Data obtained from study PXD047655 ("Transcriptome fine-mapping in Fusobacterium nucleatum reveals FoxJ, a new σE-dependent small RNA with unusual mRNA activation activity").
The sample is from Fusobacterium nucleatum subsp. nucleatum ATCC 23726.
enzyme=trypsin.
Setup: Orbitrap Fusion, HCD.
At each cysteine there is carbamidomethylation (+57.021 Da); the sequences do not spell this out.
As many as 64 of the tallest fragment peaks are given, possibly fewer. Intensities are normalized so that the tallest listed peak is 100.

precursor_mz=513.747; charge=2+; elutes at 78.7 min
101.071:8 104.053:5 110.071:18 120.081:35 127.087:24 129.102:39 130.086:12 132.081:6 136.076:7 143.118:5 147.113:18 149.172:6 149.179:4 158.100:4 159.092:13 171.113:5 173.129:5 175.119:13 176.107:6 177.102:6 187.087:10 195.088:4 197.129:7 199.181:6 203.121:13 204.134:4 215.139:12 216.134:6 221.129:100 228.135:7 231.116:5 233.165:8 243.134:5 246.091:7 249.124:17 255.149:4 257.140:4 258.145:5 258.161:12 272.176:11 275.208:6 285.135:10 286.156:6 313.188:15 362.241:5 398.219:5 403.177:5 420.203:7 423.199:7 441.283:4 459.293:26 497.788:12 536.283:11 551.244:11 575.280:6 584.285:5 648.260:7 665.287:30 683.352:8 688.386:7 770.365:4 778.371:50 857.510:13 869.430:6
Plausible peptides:
  TFLNMNMR: 99%
PTMs: none | Chemical formula: C43H71N13O12S2 | Intensity explained: 38% | Cleavages seen: 5 of 7 | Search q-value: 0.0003 | Protein: Nicotinate-nucleotide--dimethylbenzimidazole phosphoribosyltransferase (cobT, Q8RF14) | Residues: 311-318
Ions assigned:
y(1) 175.119
y(3) 420.203
y(4) 551.244
y(5) 665.287
y(6) 778.371
b(2) 249.124
y(3)-NH3 403.177
y(5)-NH3 648.260
b(2)-H2O 231.116
a(2) 221.129
M immonium 104.053
F immonium 120.081